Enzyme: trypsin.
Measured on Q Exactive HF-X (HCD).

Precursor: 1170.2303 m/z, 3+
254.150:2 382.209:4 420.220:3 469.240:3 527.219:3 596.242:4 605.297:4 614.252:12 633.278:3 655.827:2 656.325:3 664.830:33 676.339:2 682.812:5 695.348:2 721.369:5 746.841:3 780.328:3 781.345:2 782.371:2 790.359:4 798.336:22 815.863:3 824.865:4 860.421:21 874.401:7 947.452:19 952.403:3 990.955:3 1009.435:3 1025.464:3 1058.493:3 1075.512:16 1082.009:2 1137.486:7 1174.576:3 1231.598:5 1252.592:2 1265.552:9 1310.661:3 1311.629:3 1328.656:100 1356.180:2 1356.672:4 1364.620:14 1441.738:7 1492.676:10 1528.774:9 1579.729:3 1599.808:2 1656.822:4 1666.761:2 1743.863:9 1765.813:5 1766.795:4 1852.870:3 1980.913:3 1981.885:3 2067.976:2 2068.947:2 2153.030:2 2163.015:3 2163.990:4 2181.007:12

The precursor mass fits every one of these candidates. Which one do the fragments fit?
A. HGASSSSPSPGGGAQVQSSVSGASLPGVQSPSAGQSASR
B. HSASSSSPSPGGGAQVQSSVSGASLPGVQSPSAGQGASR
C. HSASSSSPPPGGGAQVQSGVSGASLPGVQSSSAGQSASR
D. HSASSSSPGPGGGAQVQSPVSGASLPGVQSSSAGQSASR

Candidate A: HGASSSSPSPGGGAQVQSSVSGASLPGVQSPSAGQSASR.

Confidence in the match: confident
Fragment ions: 420.220 [y4], 605.297 [y6], 676.339 [y7], 860.421 [y9], 947.452 [y10], 1075.512 [y11], 1174.576 [y12], 1231.598 [y13], 1328.656 [y14], 664.830 [y14^2], 1441.738 [y15], 721.369 [y15^2], 1528.774 [y16], 1599.808 [y17], 1656.822 [y18], 1743.863 [y19], 1356.180 [y30^2], 527.219 [b6], 614.252 [b7], 798.336 [b9], 952.403 [b11], 1009.435 [b12], 1137.486 [b14], 1265.552 [b15], 633.278 [b15^2], 1364.620 [b16], 682.812 [b16^2], 1492.676 [b17], 746.841 [b17^2], 790.359 [b18^2], 1765.813 [b20], 1980.913 [b23], 990.955 [b23^2], 2181.007 [b25], 1058.493 [y11-17], 1311.629 [y14-17], 655.827 [y14-18^2], 656.325 [y14-17^2], 596.242 [b7-18], 780.328 [b9-18], 781.345 [b18-18^2], 824.865 [b19-18^2], 874.401 [b20-18^2], 1025.464 [b24-18^2], 2163.015 [b25-18], 2163.990 [b25-17], 1082.009 [b25-18^2], 2153.030 [a25], 254.150 [int(PGV)], 382.209 [int(PGVQ)], 469.240 [int(PGVQS)], 1356.672 [y30^2 13C]